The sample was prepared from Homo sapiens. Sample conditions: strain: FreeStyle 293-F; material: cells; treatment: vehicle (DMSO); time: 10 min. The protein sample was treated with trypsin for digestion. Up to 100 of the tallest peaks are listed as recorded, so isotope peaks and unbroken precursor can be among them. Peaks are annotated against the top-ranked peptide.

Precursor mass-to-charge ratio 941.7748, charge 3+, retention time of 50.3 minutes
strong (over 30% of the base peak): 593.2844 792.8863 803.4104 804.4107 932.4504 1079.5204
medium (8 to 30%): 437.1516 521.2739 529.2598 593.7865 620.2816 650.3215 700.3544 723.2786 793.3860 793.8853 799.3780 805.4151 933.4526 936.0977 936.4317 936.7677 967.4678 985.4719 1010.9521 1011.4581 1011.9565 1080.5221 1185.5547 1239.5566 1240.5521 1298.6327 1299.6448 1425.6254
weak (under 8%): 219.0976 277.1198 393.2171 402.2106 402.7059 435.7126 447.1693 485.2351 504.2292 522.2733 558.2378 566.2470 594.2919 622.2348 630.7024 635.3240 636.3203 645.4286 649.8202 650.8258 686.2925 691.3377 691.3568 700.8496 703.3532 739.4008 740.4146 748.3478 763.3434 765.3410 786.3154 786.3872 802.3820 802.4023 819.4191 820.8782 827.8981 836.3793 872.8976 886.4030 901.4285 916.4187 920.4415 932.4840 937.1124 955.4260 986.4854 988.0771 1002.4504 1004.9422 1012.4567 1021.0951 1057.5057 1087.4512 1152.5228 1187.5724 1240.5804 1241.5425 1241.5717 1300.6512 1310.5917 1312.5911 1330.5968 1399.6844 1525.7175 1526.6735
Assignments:
393.2171	y3
521.2739	y4
635.3240	y5
803.4104	y7
402.2106	y7^2
932.4504	y8
1079.5204	y9
1239.5566	y10
620.2816	y10^2
1310.5917	y11
763.3434	y13^2
558.2378	b4
686.2925	b5
799.3780	b6
886.4030	b7
985.4719	b8
1185.5547	b10
593.2844	b10^2
1298.6327	b11
649.8202	b11^2
1399.6844	b12
700.3544	b12^2
792.8863	b14^2
872.8976	b15^2
1010.9521	b17^2
786.3872	y7-NH3
967.4678	b8-H2O
691.3377	b12-H2O^2
748.3478	b13-H2O^2
1002.4504	b17-NH3^2
1330.5968	b23-NH3^2
920.4415	precursor-CH4SO^3
936.0977	precursor-NH3^3
277.1198	internal-FE
437.1516	internal-C[Carbamidomethyl]FE
447.1693	internal-TNAC[Carbamidomethyl]
522.2733	y4 M+1
593.7865	b10^2 M+1
594.2919	b10^2 M+2
700.8496	b12^2 M+1
793.3860	b14^2 M+1
793.8853	b14^2 M+2
804.4107	y7 M+1
805.4151	y7 M+2
933.4526	y8 M+1
936.4317	precursor-NH3^3 M+1
936.7677	precursor-NH3^3 M+2
1011.4581	b17^2 M+1
1011.9565	b17^2 M+2
1012.4567	b17^2 M+3
1080.5221	y9 M+1
1240.5521	y10 M+1
1299.6448	b11 M+1
1300.6512	b11 M+2
Plausible peptides: {"AYH[Carbamidomethyl]EQLSVAEITNAC[Carbamidomethyl]FEPANQM[Oxidation]VK": "weak, 50%", "[Carbamidomethyl]-AYHEQLSVAEITNAC[Carbamidomethyl]FEPANQM[Oxidation]VK": "very weak, 10%"}
Same sequence; the site is what is uncertain.